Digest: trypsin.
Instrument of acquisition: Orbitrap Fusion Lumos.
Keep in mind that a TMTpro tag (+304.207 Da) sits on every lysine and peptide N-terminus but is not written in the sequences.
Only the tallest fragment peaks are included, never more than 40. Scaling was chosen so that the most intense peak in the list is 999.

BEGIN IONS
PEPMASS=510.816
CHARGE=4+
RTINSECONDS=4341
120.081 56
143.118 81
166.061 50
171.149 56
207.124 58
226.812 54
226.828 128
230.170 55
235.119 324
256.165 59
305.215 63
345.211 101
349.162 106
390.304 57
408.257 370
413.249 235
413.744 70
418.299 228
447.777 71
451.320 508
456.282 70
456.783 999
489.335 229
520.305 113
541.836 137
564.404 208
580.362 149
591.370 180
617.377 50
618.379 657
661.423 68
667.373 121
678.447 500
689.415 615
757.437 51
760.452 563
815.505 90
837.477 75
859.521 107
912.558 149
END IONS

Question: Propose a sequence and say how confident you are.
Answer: {"IAEAAVVGIPHNIK": "confident"}

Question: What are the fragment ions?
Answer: 456.783 (y5^2), 618.379 (b3), 689.415 (b4), 760.452 (b5), 451.320 (y1), 678.447 (y3), 408.257 (y4^2), 235.119 (int. PH), 489.335 (b2), 418.299 (b1), 564.404 (y2), 591.370 (y8^2), 912.558 (y5), 541.836 (y7^2), 859.521 (b6), 349.162 (int. PHN), 815.505 (y4), 661.423 (y3-NH3), 305.215 (cleaved tag), 256.165 (int. VVG), 207.124 (int. PH-CO), 390.304 (a1)

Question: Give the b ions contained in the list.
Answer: b1, b2, b3, b4, b5 and b6.

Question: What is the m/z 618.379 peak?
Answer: At m/z 618.379: b3, corresponding to the first 3 residues (IAE), charge 1+.